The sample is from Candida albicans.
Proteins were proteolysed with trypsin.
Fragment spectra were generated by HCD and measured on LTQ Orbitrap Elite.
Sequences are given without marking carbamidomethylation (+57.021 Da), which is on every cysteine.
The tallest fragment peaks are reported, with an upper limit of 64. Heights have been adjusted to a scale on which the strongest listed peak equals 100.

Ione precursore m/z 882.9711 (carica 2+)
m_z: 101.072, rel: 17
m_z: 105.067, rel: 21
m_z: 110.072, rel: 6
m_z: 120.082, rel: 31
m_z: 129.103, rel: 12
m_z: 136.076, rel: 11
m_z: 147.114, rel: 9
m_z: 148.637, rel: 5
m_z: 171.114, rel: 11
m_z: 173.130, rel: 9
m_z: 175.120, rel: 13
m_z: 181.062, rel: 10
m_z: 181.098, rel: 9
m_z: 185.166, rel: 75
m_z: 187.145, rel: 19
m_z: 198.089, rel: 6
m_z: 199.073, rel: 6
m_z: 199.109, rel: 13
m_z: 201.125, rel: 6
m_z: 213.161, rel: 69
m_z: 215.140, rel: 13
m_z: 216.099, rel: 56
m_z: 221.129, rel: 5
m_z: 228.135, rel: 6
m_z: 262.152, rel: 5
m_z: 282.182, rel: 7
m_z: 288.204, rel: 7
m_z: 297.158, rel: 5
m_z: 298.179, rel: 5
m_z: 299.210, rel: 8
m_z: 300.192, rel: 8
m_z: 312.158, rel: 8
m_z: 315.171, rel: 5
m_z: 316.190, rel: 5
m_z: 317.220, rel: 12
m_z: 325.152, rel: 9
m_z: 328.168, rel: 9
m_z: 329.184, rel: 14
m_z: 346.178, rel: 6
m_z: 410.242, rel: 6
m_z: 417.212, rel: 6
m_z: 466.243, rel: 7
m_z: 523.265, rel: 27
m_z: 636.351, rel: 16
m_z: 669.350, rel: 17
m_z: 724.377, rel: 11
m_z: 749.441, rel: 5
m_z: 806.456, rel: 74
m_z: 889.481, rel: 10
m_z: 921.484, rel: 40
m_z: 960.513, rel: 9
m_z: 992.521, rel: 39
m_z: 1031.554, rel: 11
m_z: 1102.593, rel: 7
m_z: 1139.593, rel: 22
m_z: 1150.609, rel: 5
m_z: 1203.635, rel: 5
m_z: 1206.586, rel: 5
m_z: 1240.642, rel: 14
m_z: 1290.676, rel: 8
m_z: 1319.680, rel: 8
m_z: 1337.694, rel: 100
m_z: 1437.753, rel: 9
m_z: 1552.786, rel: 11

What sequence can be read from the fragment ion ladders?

The 2+ precursor ion, m/z 882.9711, has neutral mass 1763.928 Da.

Reading the y ions from the C-terminus, with water plus a proton (19.018) as the start:
y1 175.120: +156.102 = R
y2 262.152: +87.032 = S
y4 466.243: +204.091 = possibly F + G
y5 523.265: +57.022 = G
y6 636.351: +113.086 = L/I
y7 749.441: +113.090 = L/I
y8 806.456: +57.015 = G
y9 921.484: +115.028 = possibly D
y10 992.521: +71.037 = A
y11 1139.593: +147.072 = F
y12 1240.642: +101.049 = T
y13 1337.694: +97.052 = P
y15 1552.786: +215.092 = possibly N + T, or Q + S
Going from the last y ion to the whole peptide (MH+): 212.15 = possibly L/I + V

b series, read from the N-terminus, beginning at a proton (1.007):
b2 213.161: +212.154 = possibly L/I + V
b3 300.192: +87.031 = S

b 300.192 plus y 1337.694 differs from the neutral mass plus two protons by 128.06 = Q

Together the steps give [212.154]SQPTFA[115.028]GLLG[204.091]SR, with each open stretch written as its mass. I and L are not distinguished.

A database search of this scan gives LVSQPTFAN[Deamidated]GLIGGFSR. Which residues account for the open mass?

- LV: calculated 212.152, observed 212.154
- N[Deamidated]: calculated 115.027, observed 115.028
- GF: calculated 204.090, observed 204.091
Its calculated mass is 1763.921 Da, and the precursor gives 1763.928.

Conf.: 0.99
Peaks accounted for:
101.072 → imm. Q
120.082 → imm. F
171.114 → int GL
175.120 → y1
181.098 → int PT-18
185.166 → a2
198.089 → int SQ-18
199.109 → int PT
213.161 → b2
216.099 → int SQ
228.135 → int IGG
262.152 → y2
282.182 → b3-18
297.158 → int VSQ-18
300.192 → b3
315.171 → int VSQ
328.168 → int PTF-18
346.178 → int PTF
410.242 → b4-18
466.243 → y4
523.265 → y5
636.351 → y6
669.350 → y13^2
724.377 → y14-18^2
749.441 → y7
806.456 → y8
921.484 → y9
992.521 → y10
1139.593 → y11
1240.642 → y12
1319.680 → y13-18
1337.694 → y13
1552.786 → y15